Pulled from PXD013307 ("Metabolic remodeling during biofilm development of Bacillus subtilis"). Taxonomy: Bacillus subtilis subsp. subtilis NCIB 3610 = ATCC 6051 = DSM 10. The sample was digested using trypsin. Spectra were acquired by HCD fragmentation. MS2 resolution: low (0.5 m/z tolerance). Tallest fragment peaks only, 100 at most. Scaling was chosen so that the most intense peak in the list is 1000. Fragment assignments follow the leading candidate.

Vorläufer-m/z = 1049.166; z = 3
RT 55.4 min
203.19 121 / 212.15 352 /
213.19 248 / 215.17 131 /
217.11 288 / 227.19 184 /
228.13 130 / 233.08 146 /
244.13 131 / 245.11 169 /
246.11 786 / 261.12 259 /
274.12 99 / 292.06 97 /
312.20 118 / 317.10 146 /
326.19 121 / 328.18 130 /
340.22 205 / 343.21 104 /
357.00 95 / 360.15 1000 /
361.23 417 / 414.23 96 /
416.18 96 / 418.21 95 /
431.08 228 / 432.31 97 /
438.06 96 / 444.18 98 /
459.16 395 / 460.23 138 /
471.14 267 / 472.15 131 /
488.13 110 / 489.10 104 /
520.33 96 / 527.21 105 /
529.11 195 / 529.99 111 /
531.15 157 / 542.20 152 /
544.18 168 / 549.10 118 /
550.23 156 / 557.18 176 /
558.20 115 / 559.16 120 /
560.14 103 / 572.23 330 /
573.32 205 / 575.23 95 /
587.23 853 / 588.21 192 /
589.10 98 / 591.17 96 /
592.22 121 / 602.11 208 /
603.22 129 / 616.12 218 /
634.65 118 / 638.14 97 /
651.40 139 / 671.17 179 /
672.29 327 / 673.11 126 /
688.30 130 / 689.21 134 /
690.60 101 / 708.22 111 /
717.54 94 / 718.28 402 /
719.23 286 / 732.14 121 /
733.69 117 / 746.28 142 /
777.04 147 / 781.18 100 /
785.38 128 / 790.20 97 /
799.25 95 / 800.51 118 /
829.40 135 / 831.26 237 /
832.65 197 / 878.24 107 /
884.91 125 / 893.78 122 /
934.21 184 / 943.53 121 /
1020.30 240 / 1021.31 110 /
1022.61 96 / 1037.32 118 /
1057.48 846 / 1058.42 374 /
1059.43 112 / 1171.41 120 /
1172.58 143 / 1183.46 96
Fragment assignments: y2 +AR = 246.11 | y5 +PED = 587.23 | y6 +M = 718.28 | y9 +PEI = 1057.48 | y10 +N = 1171.41 | b2 +EM = 261.12 | b3 +V = 360.15 | b4 +Q = 488.13 | b5 +S = 575.23 | b12++ = 672.29 | b4-NH3 = 471.14 | b5-H2O = 557.18 | b6-NH3 = 689.21 | a2 = 233.08 | y5 iso1 = 588.21 | y9 iso1 = 1058.42
ID: EMVQSMAKDPIIFAMANPNPEIMPEDAR [high]
PTMs: none; Intensity explained: 33%; Bond coverage: 10 of 27; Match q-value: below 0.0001; Protein match: Bifunctional malic/malolactic enzyme (ytsJ, O34962); Protein positions: 270-297; Taxon: Bacillus subtilis